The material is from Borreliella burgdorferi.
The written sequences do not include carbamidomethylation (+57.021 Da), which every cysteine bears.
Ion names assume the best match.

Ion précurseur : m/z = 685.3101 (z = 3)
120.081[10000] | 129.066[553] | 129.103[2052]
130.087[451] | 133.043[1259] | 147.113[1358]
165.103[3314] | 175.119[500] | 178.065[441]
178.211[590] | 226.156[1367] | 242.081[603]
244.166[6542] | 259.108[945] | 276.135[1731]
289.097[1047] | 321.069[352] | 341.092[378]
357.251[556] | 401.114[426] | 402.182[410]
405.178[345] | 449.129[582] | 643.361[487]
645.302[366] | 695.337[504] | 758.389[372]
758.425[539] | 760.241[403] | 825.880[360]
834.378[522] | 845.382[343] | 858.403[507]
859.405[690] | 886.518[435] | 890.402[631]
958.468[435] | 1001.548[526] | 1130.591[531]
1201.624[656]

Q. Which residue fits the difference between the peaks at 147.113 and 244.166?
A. The gap comes to 97.053. The residue that fits is proline (P), residue mass 97.053.

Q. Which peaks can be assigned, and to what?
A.
  147.113 y1+
  244.166 y2+
  357.251 y3+
  758.425 y7+
  886.518 y8+
  1001.548 y9+
  1130.591 y10+
  1201.624 y11+
  276.135 b2+
  405.178 b3+
  129.103 y1-H2O+
  130.087 y1-NH3+
  226.156 y2-H2O+
  259.108 b2-NH3+
  129.066 internal GA
  289.097 internal CQ
  321.069 internal CC
  402.182 internal GACL
  449.129 internal CCQ
  120.081 immonium F
  133.043 immonium C(cam)

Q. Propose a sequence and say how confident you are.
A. FQECCQAEDKGACLLPK, near certain

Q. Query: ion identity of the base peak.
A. m/z 120.081 is due to immonium F, that is, the immonium ion of phenylalanine.

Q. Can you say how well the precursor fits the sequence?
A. Theory gives m/z 685.3095; the error is then +0.9 ppm.

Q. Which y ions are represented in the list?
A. y1, y2, y3, y7, y8, y9, y10 and y11.

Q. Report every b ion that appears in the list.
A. b2 and b3.